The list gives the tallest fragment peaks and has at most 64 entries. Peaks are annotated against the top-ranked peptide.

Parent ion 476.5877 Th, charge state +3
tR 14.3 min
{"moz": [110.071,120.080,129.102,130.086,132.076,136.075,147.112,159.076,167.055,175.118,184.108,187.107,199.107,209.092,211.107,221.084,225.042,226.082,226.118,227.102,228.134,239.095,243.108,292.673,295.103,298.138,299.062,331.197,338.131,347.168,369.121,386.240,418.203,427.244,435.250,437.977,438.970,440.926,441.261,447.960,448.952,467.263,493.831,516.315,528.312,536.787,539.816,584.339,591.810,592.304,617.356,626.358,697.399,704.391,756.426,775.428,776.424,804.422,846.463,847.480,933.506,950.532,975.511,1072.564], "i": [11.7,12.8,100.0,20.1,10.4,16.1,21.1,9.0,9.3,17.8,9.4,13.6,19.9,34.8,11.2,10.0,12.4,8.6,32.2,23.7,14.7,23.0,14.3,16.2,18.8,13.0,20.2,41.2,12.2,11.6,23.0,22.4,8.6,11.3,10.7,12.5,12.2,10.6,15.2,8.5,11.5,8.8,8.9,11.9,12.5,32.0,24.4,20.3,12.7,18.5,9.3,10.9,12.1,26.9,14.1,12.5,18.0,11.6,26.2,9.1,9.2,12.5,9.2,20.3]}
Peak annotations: 147.112 = y1; 331.197 = y3; 516.315 = y5; 617.356 = y6; 704.391 = y7; 775.428 = y8; 846.463 = y9; 975.511 = y10; 1072.564 = y11; 536.787 = y11 2+; 228.134 = b2; 129.102 = y1-H2O; 130.086 = y1-NH3; 591.810 = y12-H2O 2+; 592.304 = y12-NH3 2+; 211.107 = b2-NH3; 298.138 = int PEA
Leading candidate: INQPEAASTGKPSK
Certainty: confident
Other candidates: none
Mods: none | Elemental formula: C60H102N18O22 | Monoisotopic mass: 1426.7416 Da | Error: -0.2 ppm | Matched intensity: 37% | Precursor neutral mass: 1426.741 Da | Residues whose order the peaks leave open: I1-N2, G10-K11, P12-S13

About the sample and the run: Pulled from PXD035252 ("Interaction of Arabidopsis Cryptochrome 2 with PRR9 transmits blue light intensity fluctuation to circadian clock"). The material is from Arabidopsis thaliana. Sample conditions: genotype: PRR9:PRR9-GFP transgenic; material: seedlings; treatment: blue light 40 µmol m-2 s-1; time: 5 h blue light from ZT0 (ZT5); medium: MS medium with 3% sucrose; extract: GFP-Trap immunoprecipitation of PRR9-GFP, on-bead trypsin digest. Cleaved with trypsin. Tandem mass spectra were obtained on Orbitrap Fusion Lumos by means of HCD fragmentation.